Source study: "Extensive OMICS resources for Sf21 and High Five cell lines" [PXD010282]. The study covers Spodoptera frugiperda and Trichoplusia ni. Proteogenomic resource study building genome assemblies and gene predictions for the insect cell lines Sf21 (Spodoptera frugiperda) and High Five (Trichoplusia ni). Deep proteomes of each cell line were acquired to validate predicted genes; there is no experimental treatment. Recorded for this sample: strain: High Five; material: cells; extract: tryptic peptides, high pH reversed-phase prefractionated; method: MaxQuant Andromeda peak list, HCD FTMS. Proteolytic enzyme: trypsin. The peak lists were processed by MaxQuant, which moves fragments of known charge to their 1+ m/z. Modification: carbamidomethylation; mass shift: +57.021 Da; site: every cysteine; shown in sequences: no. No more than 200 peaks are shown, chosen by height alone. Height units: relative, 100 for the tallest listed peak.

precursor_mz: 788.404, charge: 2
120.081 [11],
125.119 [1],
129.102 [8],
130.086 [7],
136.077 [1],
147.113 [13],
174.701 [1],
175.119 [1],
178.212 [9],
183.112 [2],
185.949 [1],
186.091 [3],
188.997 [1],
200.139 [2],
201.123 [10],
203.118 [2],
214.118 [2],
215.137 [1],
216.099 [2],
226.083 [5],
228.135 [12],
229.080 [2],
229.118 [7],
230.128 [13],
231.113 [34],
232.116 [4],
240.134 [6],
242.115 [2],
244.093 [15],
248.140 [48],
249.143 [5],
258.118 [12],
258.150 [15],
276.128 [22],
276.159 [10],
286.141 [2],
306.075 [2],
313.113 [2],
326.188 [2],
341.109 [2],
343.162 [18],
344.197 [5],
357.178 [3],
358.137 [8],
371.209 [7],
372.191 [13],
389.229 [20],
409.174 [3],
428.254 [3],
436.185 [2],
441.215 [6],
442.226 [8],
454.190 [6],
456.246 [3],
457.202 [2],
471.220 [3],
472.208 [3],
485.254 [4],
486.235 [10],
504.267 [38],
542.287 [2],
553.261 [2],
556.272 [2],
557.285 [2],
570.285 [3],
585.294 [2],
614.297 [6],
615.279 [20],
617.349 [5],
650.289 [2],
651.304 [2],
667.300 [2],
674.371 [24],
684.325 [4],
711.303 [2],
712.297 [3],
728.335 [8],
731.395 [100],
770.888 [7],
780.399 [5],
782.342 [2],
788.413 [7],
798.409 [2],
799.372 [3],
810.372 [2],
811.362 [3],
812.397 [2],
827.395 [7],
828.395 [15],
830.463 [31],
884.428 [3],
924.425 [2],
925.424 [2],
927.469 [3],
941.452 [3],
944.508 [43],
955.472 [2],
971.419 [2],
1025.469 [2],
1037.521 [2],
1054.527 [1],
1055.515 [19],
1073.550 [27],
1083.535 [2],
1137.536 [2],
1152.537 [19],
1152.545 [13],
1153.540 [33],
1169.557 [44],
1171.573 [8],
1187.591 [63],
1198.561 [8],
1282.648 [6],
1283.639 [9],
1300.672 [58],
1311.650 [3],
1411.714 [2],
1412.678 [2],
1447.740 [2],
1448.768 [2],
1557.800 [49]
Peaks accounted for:
mz,ion
147.11,y_1 +K
276.16,y_2 +E
504.27,y_4 +DI
617.35,y_5 +I
674.37,y_6 +G
731.40,y_7 +G
830.46,y_8 +V
944.51,y_9 +N
1073.55,y_10 +E
1447.74,y_13 +FLN
1300.67,b_12
129.10,y_1-H2O
130.09,y_1-NH3
258.15,y_2-H2O
927.47,y_9-NH3
585.29,y_11-H2O^2
371.21,b_3-H2O
372.19,b_3-NH3
485.25,b_4-H2O
486.24,b_4-NH3
614.30,b_5-H2O
615.28,b_5-NH3
728.34,b_6-H2O
827.40,b_7-H2O
828.40,b_7-NH3
884.43,b_8-H2O
941.45,b_9-H2O
1054.53,b_10-H2O
1055.52,b_10-NH3
1169.56,b_11-H2O
1282.65,b_12-H2O
1283.64,b_12-NH3
1412.68,b_13-NH3
248.14,a_2
200.14,internal-LN-CO
201.12,internal-ID-CO
214.12,internal-NV
216.10,internal-NE-CO
226.08,internal-NE-H2O
228.14,internal-LN
229.12,internal-ID
244.09,internal-NE
286.14,internal-GID
343.16,internal-ENV
357.18,internal-LNE
358.14,internal-NEN
457.20,internal-NENV
471.22,internal-LNEN
120.08,imm. F
249.14,a_2 13C
Rank 1: QFLNENVGGIDIEK, 0.99
Modified residues: none | Calculated mass: 1574.7940 Da | Backbone bonds with an ion: 10 of 13